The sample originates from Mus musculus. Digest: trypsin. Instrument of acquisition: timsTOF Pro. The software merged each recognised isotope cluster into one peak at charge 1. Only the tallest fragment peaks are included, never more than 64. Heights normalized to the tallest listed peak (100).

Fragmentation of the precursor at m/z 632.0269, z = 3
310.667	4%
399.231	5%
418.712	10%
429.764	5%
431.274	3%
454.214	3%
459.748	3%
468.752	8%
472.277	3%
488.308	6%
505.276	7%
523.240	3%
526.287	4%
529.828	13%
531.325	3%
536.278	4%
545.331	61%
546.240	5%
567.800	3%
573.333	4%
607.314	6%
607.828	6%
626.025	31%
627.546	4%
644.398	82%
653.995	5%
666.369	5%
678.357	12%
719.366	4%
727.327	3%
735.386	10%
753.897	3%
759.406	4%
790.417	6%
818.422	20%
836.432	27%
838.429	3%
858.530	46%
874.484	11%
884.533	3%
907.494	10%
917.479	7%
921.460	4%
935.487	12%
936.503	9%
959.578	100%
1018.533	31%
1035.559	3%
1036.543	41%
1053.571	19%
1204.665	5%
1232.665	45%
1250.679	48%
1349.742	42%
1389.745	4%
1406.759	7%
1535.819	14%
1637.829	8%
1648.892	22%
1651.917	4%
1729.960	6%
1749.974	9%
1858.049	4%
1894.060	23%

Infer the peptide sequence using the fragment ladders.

The uncharged mass of the precursor at m/z 632.0269 (3+) is 1893.059 Da.

y series, read from the C-terminus, beginning at water plus a proton (19.018):
y 488.308: +469.290 = a gap, not read here
y 545.331: +57.023 = G
y 644.398: +99.067 = V
y 858.530: +214.132 = tentatively L/I + T, order unknown
y 959.578: +101.048 = T
From the last y ion to the intact peptide (MH+): 934.49 = a gap, not read here

b series, N-terminal residue first, counted from a proton (1.007):
b 536.278: +535.271 = a gap, not read here
b 607.314: +71.036 = A
b 678.357: +71.043 = A
b 735.386: +57.029 = G
b 836.432: +101.046 = T
b 935.487: +99.055 = V
b 1036.543: +101.056 = T
b 1250.679: +214.136 = tentatively L/I + T, order unknown
b 1349.742: +99.063 = V
b 1406.759: +57.017 = G
b 1535.819: +129.060 = E
b 1648.892: +113.073 = L/I
From the final b ion to the whole peptide (MH+ minus water): 227.16 = tentatively K + V, order unknown

What the steps support is <535.271>AAGTVT<214.136>VGEL<227.16>; they leave the rest open. Mass does not tell L from I, so L stands for either.

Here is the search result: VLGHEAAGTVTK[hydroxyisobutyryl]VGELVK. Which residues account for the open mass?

535.271: VLGHE, 535.275 by calculation
214.136: K[hydroxyisobutyryl], 214.132 by calculation
227.16: VK, 227.163 by calculation
Total: 1893.057 Da calculated, 1893.059 Da from the precursor.

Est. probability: 90%
Fragment assignments: 959.578 y8 | 644.398 y6 | 545.331 y5 | 1250.679 b12 | 858.530 y7 | 1232.665 b12-H2O | 1349.742 b13 | 1036.543 b11 | 626.025 prec-H2O^3 | 1018.533 b11-H2O | 836.432 b9 | 1894.060 prec | 1648.892 b16 | 818.422 b9-H2O | 1535.819 b15 | 529.828 y9^2 | 678.357 b7 | 935.487 b10 | 874.484 b17^2 | 735.386 b8 | 907.494 a10 | 418.712 b9^2 | 1406.759 b14 | 917.479 b10-H2O | 1729.960 b17-H2O | 607.314 b6 | 488.308 y4 | 429.764 y7^2 | 666.369 b13-H2O^2 | 536.278 b5 | 1389.745 b14-NH3 | 759.406 b15-H2O^2 | 472.277 int. TK[hydroxyisobutyryl]VG